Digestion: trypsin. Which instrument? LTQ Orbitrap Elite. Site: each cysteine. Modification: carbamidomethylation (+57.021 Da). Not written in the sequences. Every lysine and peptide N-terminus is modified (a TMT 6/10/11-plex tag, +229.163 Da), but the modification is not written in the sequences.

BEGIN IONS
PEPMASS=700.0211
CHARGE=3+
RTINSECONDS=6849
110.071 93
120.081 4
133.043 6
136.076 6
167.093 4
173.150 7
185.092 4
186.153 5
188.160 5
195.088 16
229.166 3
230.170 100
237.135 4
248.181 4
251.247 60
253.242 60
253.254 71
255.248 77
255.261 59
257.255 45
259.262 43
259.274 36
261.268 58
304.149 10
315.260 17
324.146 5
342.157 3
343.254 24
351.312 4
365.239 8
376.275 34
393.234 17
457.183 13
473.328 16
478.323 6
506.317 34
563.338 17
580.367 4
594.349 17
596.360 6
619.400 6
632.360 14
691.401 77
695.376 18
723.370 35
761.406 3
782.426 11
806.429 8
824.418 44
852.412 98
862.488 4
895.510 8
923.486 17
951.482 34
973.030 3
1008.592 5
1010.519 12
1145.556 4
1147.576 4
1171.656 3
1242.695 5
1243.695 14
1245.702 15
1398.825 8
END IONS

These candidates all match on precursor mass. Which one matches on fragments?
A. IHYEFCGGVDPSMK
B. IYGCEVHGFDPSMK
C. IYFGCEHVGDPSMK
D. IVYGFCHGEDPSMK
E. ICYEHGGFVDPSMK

B, IYGCEVHGFDPSMK.

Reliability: 99%
Annotation:
376.275: y1
594.349: y3
691.401: y4
806.429: y5
1010.519: y7
1147.576: y8
343.254: b1
506.317: b2
563.338: b3
723.370: b4
852.412: b5
951.482: b6
1145.556: b8
315.260: a1
478.323: a2
695.376: a4
824.418: a5
923.486: a6
342.157: int HGF
457.183: int HGFD
110.071: imm H
120.081: imm F
133.043: imm C(cam)
136.076: imm Y
230.170: whole tag
Another precursor seems to contribute: YLIGEGYK/2 at m/z 700.91, with y3 596.360, b3 619.400, y5 782.426, b6 862.488, y6 895.510, y7 1008.592